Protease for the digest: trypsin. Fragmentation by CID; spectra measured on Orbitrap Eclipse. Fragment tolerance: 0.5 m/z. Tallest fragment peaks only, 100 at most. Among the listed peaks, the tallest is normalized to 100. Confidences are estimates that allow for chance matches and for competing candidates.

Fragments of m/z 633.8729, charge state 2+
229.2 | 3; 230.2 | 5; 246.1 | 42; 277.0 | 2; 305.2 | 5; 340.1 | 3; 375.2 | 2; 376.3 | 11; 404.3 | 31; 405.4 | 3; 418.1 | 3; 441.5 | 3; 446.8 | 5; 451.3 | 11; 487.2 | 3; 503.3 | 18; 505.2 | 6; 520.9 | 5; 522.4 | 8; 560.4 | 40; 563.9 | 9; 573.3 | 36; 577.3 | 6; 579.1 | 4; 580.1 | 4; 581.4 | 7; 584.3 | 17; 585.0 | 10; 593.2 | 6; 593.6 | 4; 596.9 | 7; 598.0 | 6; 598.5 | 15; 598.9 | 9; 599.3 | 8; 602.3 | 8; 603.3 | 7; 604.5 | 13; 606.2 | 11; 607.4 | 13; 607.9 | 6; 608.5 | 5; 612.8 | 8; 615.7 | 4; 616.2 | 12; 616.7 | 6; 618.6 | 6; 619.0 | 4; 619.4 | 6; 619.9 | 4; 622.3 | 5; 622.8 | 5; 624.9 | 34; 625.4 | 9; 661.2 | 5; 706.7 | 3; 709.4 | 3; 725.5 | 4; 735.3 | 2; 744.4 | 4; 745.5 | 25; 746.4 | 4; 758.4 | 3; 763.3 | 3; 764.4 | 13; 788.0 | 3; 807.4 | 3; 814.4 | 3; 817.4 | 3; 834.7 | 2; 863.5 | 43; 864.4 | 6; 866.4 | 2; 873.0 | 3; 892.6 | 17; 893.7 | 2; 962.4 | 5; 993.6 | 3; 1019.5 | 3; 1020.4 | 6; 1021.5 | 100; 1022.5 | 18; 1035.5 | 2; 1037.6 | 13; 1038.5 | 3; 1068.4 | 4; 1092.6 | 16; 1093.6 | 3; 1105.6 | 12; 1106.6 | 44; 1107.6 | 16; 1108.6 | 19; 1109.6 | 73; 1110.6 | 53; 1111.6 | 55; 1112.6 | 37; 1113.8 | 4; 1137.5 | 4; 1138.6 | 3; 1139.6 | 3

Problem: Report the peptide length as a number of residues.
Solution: Number of residues: 8.

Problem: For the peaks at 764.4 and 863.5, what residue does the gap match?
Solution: Gap: 99.1 | Match: valine (V) | Residue mass: 99.1

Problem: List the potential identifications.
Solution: (tmtpro)-VVELFEAR
Est. probability: 99%

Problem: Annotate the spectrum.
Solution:
b6 1021.5
y7 863.5
y2 246.1
precursor-H2O++ 624.9
b1 404.3
b4 745.5
b6 iso1 1022.5
b2 503.3
b5 892.6
b7 1092.6
y6 764.4
a1 376.3
y7 iso1 864.4
y4-NH3 505.2
a6 993.6
b7 iso1 1093.6
y2-NH3 229.2
b1 iso1 405.4
b5 iso1 893.7
y3 375.2

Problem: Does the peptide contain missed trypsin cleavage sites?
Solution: No, none.